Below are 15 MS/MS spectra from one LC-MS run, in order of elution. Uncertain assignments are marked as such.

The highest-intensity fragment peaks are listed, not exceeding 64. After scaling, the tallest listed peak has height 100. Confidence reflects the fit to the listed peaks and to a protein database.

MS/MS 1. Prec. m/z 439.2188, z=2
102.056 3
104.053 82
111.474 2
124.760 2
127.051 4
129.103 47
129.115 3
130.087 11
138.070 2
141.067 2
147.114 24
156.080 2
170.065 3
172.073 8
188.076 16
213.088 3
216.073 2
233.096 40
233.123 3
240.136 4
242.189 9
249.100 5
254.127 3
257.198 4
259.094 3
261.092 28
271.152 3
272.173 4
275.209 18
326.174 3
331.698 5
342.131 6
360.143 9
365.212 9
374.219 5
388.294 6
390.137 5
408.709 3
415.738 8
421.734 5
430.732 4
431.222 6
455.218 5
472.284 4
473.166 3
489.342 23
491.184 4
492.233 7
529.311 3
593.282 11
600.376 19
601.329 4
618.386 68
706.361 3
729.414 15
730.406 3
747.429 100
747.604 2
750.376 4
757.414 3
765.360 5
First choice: GNLTSEEK, 70%
Labelled peaks:
m/z 147.114: y1
m/z 492.233: y4
m/z 593.282: y5
m/z 706.361: y6
m/z 172.073: b2
m/z 129.103: y1-H2O
m/z 130.087: y1-NH3
m/z 102.056: imm E

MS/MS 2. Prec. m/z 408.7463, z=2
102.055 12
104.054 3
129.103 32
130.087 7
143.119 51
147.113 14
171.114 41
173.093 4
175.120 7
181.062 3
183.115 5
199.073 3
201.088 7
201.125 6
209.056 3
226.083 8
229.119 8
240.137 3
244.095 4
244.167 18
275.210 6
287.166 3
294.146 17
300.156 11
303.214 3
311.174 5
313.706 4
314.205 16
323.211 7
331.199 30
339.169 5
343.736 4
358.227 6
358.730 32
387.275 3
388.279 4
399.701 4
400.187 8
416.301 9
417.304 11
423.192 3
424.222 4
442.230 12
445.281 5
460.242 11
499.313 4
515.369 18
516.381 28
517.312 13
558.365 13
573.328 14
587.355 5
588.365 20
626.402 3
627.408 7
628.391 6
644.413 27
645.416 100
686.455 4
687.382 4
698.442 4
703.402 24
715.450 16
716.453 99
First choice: LDALEKK, 75%
Labelled peaks:
m/z 147.113: y1
m/z 275.210: y2
m/z 703.402: y6
m/z 229.119: b2
m/z 300.156: b3
m/z 129.103: y1-H2O
m/z 130.087: y1-NH3
m/z 201.125: a2
m/z 102.055: imm E

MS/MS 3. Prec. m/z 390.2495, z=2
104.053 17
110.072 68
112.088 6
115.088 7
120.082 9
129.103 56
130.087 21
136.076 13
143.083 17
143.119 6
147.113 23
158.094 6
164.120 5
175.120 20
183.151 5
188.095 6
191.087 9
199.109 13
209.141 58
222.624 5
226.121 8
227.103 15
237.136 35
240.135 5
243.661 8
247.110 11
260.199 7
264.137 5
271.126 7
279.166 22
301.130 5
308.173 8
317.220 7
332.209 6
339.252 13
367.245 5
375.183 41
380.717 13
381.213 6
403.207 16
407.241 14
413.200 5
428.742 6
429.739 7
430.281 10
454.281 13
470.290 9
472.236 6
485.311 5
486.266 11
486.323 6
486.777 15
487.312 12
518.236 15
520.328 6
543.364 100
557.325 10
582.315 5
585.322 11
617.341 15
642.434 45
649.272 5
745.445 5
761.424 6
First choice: HVLAALR, 70%
Labelled peaks:
m/z 175.120: y1
m/z 430.281: y4
m/z 543.364: y5
m/z 642.434: y6
m/z 237.136: b2
m/z 158.094: y1-NH3
m/z 332.209: b3-H2O
m/z 209.141: a2
m/z 110.072: imm H
m/z 112.088: imm R-NH3

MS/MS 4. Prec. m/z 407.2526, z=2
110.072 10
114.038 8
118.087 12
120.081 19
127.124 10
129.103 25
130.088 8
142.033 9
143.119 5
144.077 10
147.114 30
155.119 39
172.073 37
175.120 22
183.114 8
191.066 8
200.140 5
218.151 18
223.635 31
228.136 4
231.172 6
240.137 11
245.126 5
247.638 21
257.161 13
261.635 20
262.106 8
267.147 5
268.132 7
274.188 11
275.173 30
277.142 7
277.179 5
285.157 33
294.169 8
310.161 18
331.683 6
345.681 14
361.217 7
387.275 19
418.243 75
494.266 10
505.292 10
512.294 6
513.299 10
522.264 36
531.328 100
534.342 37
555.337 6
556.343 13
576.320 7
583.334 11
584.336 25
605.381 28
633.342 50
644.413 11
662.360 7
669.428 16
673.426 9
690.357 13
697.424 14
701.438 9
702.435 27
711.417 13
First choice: no peptide assigned

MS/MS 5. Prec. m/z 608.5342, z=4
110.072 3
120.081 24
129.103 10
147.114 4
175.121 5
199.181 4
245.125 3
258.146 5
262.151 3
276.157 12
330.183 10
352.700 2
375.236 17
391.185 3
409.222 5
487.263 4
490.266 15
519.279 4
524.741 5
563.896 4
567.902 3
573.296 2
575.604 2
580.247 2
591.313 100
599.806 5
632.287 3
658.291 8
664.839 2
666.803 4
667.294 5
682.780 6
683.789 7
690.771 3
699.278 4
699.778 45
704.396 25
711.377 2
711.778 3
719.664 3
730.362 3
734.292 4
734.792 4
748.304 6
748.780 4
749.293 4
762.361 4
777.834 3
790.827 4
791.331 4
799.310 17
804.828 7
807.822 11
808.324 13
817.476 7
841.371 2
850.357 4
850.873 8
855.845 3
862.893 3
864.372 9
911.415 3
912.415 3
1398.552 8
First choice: unidentified

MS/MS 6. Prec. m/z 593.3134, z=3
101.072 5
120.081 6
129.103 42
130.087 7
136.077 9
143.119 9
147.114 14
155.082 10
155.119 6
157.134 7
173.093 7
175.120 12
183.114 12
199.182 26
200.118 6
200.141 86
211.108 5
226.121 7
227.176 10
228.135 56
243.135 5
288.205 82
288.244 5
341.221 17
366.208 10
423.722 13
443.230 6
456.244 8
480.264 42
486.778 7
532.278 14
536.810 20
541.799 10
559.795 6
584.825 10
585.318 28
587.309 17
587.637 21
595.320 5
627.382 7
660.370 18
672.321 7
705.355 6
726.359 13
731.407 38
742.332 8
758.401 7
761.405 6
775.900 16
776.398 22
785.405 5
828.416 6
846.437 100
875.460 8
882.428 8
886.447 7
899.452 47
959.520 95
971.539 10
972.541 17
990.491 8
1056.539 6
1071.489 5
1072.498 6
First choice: QVVDAFKDVASAREDK, 98%
Precursor error: +10.0 ppm | Share of listed intensity explained: 31%
Labelled peaks:
m/z 147.114: y1
m/z 705.355: y6
m/z 776.398: y7
m/z 875.460: y8
m/z 990.491: y9
m/z 559.795: y10(2+)
m/z 726.359: y13(2+)
m/z 775.900: y14(2+)
m/z 228.135: b2
m/z 129.103: y1-H2O
m/z 130.087: y1-NH3
m/z 211.108: b2-NH3
m/z 886.447: b8-NH3
m/z 443.230: b8-H2O(2+)
m/z 1056.539: b10-NH3
m/z 101.072: a1
m/z 200.141: a2
m/z 587.309: prec-H2O(3+)
m/z 587.637: prec-NH3(3+)
m/z 120.081: imm F
Further peaks fit a co-eluting peptide: NLLDAKEDLR [z=2] - y1 175.120, y2 288.205, b3 341.221, b4 456.244, y4 532.278, y5 660.370, y6 731.407, y7 846.437, b8 899.452, y8 959.520

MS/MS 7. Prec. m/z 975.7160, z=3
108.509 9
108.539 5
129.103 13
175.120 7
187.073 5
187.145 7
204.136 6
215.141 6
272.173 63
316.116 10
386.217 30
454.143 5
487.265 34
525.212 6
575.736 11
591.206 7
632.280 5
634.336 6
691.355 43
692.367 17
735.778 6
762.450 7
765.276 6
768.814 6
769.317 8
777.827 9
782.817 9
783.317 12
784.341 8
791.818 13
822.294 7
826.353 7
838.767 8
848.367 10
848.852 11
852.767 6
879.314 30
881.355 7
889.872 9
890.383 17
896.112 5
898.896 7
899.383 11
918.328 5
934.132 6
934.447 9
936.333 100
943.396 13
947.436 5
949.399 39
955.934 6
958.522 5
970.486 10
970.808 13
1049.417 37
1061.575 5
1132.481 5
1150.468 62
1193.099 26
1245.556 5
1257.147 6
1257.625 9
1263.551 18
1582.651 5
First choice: not identified

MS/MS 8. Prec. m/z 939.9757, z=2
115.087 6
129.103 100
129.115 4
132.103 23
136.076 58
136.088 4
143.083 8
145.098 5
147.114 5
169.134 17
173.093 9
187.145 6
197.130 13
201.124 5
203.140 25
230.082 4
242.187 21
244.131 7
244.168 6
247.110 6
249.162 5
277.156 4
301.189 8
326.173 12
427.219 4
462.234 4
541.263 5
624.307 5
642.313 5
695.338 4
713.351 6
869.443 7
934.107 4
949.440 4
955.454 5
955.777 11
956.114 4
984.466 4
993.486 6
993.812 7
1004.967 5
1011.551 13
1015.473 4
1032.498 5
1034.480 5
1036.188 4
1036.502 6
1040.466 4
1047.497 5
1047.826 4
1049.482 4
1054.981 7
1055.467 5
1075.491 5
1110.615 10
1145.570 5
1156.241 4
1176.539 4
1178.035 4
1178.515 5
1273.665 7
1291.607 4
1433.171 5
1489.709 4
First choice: no confident match

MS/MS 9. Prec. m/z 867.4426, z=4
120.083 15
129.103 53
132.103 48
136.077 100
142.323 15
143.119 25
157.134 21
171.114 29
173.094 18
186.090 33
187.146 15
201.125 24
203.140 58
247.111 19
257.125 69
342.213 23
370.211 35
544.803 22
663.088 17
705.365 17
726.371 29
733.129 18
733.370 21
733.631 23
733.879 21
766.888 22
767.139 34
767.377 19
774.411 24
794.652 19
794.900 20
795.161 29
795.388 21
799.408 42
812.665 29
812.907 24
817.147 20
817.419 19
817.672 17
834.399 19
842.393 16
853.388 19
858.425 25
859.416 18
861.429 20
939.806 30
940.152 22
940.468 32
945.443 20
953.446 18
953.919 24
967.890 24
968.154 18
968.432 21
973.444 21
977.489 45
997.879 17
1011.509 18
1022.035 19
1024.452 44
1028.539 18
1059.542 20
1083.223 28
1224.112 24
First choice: not identified

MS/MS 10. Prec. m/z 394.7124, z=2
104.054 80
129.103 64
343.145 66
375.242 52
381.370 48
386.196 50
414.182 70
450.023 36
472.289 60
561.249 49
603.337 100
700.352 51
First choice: unassigned

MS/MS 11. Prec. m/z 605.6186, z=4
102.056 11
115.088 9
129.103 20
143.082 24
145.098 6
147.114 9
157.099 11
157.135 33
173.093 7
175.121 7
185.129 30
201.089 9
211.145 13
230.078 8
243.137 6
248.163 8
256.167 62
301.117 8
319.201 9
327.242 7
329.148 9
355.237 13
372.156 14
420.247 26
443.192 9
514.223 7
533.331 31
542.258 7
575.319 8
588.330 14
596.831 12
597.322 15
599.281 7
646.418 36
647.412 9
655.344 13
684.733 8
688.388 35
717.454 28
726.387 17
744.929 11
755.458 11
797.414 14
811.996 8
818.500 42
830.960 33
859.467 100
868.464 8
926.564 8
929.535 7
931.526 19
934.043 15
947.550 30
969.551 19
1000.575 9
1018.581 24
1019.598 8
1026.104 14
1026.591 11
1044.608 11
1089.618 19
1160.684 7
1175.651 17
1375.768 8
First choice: LAAILADELGQAAKKPLVELEVK, 90%
Precursor error: +14.7 ppm | Share of listed intensity explained: 22%
Labelled peaks:
m/z 147.114: y1
m/z 926.564: y8
m/z 755.458: y14(2+)
m/z 811.996: y15(2+)
m/z 934.043: y17(2+)
m/z 969.551: y18(2+)
m/z 1026.104: y19(2+)
m/z 185.129: b2
m/z 256.167: b3
m/z 129.103: y1-H2O
m/z 157.135: a2
m/z 102.056: imm E
Further peaks fit a co-eluting peptide: AALVGGDAAAAETALLTATK [z=3] - b2 143.082, y2 248.163, y3 319.201, b4 355.237, y4 420.247, y5 533.331, y6 646.418, b8 655.344, y7 717.454, b9 726.387, y8 818.500, y9 947.550, y10 1018.581, y11 1089.618

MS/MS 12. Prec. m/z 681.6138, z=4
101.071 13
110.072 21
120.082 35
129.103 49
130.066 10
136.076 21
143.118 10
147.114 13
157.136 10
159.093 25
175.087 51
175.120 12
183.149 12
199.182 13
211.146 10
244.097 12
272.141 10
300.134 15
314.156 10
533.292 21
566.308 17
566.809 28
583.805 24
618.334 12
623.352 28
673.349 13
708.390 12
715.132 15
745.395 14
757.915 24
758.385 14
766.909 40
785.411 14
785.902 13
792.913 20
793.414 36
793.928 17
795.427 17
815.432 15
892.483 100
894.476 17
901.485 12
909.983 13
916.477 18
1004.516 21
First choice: no reliable match

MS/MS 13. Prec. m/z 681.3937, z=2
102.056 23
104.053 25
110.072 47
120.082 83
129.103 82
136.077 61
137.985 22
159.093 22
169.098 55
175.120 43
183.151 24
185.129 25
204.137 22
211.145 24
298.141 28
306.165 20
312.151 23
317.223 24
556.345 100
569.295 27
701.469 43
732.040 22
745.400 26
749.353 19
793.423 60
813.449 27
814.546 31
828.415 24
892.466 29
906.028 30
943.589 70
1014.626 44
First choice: YSPAEISAIILGK, 99%
Precursor error: +9.3 ppm | Share of listed intensity explained: 46%
Labelled peaks:
m/z 204.137: y2
m/z 317.223: y3
m/z 701.469: y7
m/z 814.546: y8
m/z 943.589: y9
m/z 1014.626: y10
m/z 556.345: y11(2+)
m/z 129.103: y1-H2O
m/z 298.141: int PAE
m/z 569.295: int PAEISA
m/z 102.056: imm E
m/z 136.077: imm Y

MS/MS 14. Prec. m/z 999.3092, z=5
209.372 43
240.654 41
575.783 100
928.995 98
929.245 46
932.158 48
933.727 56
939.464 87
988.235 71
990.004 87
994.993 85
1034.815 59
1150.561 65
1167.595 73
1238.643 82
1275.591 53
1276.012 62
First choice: unknown

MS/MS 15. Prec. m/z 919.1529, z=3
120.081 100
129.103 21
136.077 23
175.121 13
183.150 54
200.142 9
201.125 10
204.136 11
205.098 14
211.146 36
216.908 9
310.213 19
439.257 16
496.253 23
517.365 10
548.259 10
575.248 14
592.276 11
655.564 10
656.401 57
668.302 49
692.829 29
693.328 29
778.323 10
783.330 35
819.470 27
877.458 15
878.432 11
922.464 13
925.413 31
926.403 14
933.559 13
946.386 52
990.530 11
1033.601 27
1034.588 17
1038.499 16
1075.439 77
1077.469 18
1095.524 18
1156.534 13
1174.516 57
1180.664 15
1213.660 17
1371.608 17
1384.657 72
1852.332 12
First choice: AKTEGYNLLVDDQGAFTLYPLLEGK, 90%
Precursor error: +9.2 ppm | Share of listed intensity explained: 27%
Labelled peaks:
m/z 204.136: y2
m/z 656.401: y6
m/z 819.470: y7
m/z 1033.601: y9
m/z 1180.664: y10
m/z 200.142: b2
m/z 877.458: b8
m/z 990.530: b9
m/z 129.103: y1-H2O
m/z 120.081: imm F
m/z 136.077: imm Y
Further peaks fit a co-eluting peptide: QTGYAAFGELGFEPIVEYDGDSYAR [z=3] - y1 175.121, y4 496.253, b6 592.276, y6 668.302, y7 783.330, b9 925.413, b10 1038.499, y9 1075.439, b11 1095.524, y10 1174.516, y12 1384.657

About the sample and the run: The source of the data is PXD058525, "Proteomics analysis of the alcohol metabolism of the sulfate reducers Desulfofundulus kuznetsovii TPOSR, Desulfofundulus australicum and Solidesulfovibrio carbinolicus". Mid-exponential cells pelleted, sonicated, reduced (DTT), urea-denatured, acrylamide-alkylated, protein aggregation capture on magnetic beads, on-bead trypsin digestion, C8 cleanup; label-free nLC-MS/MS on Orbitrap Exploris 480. The sample: material: cells; genotype: wild type; treatment: electron donor: methanol; dose: 20 mM; medium: sulfate basal medium with cobalt and vitamin B12; time: mid-exponential phase. Proteins were proteolysed with trypsin. The spectra come from Orbitrap Exploris 480, and fragmentation was by HCD.